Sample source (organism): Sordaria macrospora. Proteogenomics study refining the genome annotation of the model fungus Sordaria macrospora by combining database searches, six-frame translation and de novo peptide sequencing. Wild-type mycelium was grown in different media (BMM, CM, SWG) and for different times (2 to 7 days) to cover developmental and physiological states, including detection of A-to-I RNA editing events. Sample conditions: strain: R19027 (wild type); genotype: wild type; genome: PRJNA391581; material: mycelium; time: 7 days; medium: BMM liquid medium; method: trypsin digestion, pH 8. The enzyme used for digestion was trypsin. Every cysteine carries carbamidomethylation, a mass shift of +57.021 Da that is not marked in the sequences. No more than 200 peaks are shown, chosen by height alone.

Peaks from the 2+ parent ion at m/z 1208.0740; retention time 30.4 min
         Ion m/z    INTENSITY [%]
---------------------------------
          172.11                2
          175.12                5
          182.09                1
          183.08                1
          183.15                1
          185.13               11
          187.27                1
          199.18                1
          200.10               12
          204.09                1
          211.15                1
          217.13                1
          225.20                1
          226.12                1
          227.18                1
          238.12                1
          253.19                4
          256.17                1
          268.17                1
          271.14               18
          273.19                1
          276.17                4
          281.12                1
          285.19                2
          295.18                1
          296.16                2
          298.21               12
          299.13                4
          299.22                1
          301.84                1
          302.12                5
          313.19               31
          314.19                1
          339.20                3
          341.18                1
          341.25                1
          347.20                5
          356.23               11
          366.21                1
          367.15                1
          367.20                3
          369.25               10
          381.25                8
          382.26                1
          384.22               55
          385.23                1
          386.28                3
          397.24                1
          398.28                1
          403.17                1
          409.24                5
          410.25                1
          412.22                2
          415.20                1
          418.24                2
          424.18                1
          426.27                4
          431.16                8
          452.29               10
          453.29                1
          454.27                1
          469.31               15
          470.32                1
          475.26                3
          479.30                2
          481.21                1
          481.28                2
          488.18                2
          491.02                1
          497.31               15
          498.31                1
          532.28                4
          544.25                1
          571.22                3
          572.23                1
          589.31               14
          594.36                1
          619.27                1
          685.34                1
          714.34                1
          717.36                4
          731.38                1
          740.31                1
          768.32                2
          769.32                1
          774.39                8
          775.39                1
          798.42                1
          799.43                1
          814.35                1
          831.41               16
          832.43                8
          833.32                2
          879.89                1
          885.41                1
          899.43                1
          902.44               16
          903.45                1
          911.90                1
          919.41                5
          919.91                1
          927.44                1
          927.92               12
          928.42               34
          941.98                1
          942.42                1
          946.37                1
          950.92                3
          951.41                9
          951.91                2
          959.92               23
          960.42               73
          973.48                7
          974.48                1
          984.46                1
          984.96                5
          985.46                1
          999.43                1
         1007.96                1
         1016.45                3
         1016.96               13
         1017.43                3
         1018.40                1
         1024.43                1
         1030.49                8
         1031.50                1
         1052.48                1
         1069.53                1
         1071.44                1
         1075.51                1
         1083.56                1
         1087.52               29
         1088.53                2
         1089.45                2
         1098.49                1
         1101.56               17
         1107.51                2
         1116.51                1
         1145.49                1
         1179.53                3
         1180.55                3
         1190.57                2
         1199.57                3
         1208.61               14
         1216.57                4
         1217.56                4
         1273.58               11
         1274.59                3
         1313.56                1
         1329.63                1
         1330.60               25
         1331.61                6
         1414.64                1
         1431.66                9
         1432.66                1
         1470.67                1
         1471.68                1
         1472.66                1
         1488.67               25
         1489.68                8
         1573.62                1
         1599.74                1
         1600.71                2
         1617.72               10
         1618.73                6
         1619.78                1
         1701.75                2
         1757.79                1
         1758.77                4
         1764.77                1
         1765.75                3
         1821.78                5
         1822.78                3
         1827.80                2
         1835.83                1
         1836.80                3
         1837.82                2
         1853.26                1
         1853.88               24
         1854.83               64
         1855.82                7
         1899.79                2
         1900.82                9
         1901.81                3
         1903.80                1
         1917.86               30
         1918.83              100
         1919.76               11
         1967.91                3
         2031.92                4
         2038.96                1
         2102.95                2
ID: IAQALPGM[Oxidation]EGTGGEGGAAGGQGGGAATR (99%)
PTMs: oxidation on M8
Molecular formula: C96H159N33O38S
Calculated mass: 2414.1244 Da
Precursor error: +3.7 ppm
Source protein: Uncharacterized protein (SMACR_07167, A0A8S8ZQL1)
Position in protein: 171-198
Annotated peaks: 1918.83 (y23), 1854.83 (y23-CH4SO), 384.22 (b4), 313.19 (b3), 1087.52 (y14), 1330.60 (y17), 1488.67 (y19), 959.92 (y23 2+), 271.14 (internal-AQA), 831.41 (y10), 902.44 (y11), 497.31 (b5), 469.31 (a5), 589.31 (y7), 200.10 (internal-AQ), 927.92 (y23-CH4SO 2+), 1273.58 (y16), 356.23 (a4), 185.13 (b2), 1617.72 (y20), 1431.66 (y18), 951.41 (y23-NH3 2+), 1900.82 (y23-H2O), 1489.68 (y19 isotope), 431.16 (internal-PGM[Oxidation]E), 774.39 (y9), 1855.82 (y23-CH4SO isotope), 973.48 (y12), 1618.73 (y20 isotope), 1331.61 (y17 isotope), 347.20 (y3), 302.12 (internal-PGM[Oxidation]), 1821.78 (y22), 175.12 (y1), 276.17 (y2), 532.28 (y6), 717.36 (y8), 1216.57 (y15), 2031.92 (y24), 1217.56 (y15 isotope), 339.20 (internal-ALPG), 1822.78 (y22 isotope), 950.92 (y23-H2O 2+), 475.26 (y5), 1199.57 (b13), 367.20 (b4-NH3), 1901.81 (y23-H2O isotope), 1274.59 (y16 isotope), 1967.91 (y24-CH4SO), 1088.53 (y14 isotope), 951.91 (y23-NH3 2+ isotope), 488.18 (internal-PGM[Oxidation]EG), 2102.95 (y25), 479.30 (b5-H2O), 418.24 (y4), 285.19 (a3), 172.11 (internal-AQ-CO), 296.16 (b3-NH3), 798.42 (b8), 1757.79 (y22-CH4SO), 1764.77 (y21), 974.48 (y12 isotope), 1432.66 (y18 isotope), 366.21 (b4-H2O), 2038.96 (y25-CH4SO), 295.18 (b3-H2O), 594.36 (b6), 1414.64 (y18-NH3), 1007.96 (y24-NH3 2+), 903.45 (y11 isotope), 211.15 (internal-LP), 1470.67 (y19-H2O), 268.17 (internal-LPG), 415.20 (internal-LPGM[Oxidation]), 775.39 (y9 isotope), 470.32 (a5 isotope), 183.15 (internal-LP-CO), 314.19 (b3 isotope), 385.23 (b4 isotope), 498.31 (b5 isotope)